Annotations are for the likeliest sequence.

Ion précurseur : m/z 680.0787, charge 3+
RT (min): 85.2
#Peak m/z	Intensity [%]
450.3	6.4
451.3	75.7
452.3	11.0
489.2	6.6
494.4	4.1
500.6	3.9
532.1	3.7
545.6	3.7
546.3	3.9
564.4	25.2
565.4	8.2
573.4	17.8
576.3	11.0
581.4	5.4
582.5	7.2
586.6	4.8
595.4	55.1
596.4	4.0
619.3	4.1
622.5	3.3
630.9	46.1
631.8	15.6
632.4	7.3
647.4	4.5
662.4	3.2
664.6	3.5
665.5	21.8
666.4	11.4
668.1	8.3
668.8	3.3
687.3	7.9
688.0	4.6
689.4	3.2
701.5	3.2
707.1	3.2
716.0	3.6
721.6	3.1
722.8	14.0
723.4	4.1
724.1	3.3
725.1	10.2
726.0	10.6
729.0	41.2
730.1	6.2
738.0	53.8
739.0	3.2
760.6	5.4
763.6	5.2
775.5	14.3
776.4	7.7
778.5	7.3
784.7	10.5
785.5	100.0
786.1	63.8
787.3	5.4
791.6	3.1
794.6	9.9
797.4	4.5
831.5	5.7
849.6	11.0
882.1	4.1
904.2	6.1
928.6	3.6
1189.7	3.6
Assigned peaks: y1+ +K(tmtpro) 451.3, y2+ +L 564.4, y3+ +T 665.5, y4+ +L 778.5, y5+ +A 849.6, y10++ 726.0, b4+ 701.5, b8+ 1189.7, b8++ 595.4, b9++ +A 630.9, b11++ +LT 738.0, b12++ +L 794.6, y4-H2O+ 760.6, b11-H2O++ 729.0, b12-H2O++ 785.5, y1+ isotope 452.3, y2+ isotope 565.4, y3+ isotope 666.4
Candidate: (tmtpro)-GLLLDC(cam)NVALTLK(tmtpro)
Match probability: 0.99
Competing matches: nothing close
Modifications: a TMTpro tag on the N-terminus, carbamidomethylation on C6 and a TMTpro tag on K13 | Explained intensity: 60% | Backbone bonds with an ion: 7 of 12 | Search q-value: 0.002 | Protein match: ELMO domain-containing protein 2 (ELMOD2, Q8IZ81) | Species: Homo sapiens | Measured neutral mass: 2037.214 Da | Residues whose order the peaks leave open: G1-L3, D5-V8

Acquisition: Taxon: Homo sapiens. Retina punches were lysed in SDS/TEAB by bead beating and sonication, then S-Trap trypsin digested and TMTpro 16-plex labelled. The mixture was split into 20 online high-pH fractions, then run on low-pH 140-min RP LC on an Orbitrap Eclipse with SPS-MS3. The sample: material: retina (macular punch inferior to fovea); mixed in multiplex: post-mortem interval 12 h and 18 h, 7 donors; fraction: high pH fraction 33% acetonitrile. Protease for the digest: trypsin. Fragmentation by CID; spectra measured on Orbitrap Eclipse. Fragment m/z values are accurate only to about 0.5.